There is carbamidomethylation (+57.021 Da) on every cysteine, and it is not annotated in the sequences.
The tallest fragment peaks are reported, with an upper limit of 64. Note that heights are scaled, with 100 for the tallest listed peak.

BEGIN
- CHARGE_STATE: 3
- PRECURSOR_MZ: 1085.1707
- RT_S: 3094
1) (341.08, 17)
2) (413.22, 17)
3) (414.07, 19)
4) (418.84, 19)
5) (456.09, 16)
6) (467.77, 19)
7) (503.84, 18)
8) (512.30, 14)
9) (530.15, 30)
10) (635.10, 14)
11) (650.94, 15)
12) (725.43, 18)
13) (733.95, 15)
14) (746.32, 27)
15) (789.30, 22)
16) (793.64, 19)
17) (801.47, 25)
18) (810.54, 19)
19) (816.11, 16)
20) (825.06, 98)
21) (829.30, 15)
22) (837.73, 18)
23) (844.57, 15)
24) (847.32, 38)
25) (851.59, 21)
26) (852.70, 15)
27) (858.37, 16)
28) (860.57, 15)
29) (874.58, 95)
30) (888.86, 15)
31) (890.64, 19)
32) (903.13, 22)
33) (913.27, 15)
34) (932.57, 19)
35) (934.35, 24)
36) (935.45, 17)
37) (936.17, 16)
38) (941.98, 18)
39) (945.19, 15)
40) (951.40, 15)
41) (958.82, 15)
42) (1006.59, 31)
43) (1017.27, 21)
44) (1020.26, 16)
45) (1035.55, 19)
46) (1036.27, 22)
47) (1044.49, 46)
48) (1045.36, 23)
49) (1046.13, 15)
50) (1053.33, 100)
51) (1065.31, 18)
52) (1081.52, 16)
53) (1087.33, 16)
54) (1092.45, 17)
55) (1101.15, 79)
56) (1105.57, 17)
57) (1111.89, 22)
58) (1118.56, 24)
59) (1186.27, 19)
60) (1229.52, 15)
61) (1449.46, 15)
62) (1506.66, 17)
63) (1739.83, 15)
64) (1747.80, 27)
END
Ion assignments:
1053.33  y10
1449.46  y14
1506.66  y15 +G
530.15  b4
934.35  b8
467.77  b8²⁺
1118.56  b10 +AI
725.43  b13²⁺ +SED
789.30  b14²⁺ +Q
825.06  b15²⁺ +A
1747.80  b16 +V
874.58  b16²⁺
903.13  b17²⁺ +G
951.40  b18²⁺ +P
1044.49  b20²⁺ +AD
1101.15  b21²⁺ +I
1229.52  b23²⁺ +PC
858.37  b24³⁺ +D
1036.27  y10-NH3
1035.55  b20-H2O²⁺
1092.45  b21-NH3²⁺ or b21-H2O²⁺
935.45  b8 iso1
Possible sequences:
  K(+8)YTELPHGAISEDQAVGPADIPCDSTGQTST, probability 0.90
Chemical formula: C130[13C]6H213N35[15N]2O53S | Calculated monoisotopic mass: 3252.4972 Da | Intensity explained: 50% | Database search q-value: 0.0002 | Order not shown by the fragments: K1-E4, L5-G8, A9-I10, S11-D13, A19-D20, P22-C23, S25-T31

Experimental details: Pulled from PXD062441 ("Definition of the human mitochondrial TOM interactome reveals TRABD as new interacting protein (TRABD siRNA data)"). The sample originates from Homo sapiens. Sample conditions: strain: HEK293 Flp-In T-REx; material: whole cell lysate; medium: SILAC DMEM high glucose with 10% dialyzed FBS; time: 72 h after siRNA transfection; silac mix: TRABD siRNA versus non-targeting siRNA. Enzymatic digestion was performed using trypsin. Instrument: Orbitrap Ascend, HCD. MS2 resolution: low (0.5 m/z tolerance).